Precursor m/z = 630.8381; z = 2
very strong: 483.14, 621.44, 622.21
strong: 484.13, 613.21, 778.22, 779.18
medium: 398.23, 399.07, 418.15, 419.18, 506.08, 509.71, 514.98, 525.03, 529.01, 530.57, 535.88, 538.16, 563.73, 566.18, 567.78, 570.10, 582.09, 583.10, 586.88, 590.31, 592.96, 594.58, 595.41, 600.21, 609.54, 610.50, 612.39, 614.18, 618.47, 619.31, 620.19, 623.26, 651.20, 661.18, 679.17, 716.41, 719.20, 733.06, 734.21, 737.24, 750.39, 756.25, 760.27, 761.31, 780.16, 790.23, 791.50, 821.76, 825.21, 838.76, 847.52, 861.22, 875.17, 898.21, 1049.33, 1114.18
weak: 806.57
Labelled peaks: y5 (483.14) | y5 isotope (484.13) | y10^2 (509.71) | y11^2 (566.18) | y6 (582.09) | y6 isotope (583.10) | parent-H2O^2 (621.44) | a6 (651.20) | b6-H2O (661.18) | b6 (679.17) | y7 (719.20) | b7-H2O (760.27) | b7-H2O isotope (761.31) | b7 (778.22) | b7 isotope (779.18) | y8 (790.23)
Leading candidate: EILDAHVPPGGR - 0.99
Modifications: none | Elemental formula: C55H89N17O17 | Precursor error: -0.5 ppm | Explained intensity: 44% | Cleavages seen: 6 of 11

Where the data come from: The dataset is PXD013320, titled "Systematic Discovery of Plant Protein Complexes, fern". Source organism: Ceratopteris richardii. Enzyme: trypsin. MS used: Orbitrap Fusion. Fragments were measured at unit resolution, so match them within 0.5 m/z.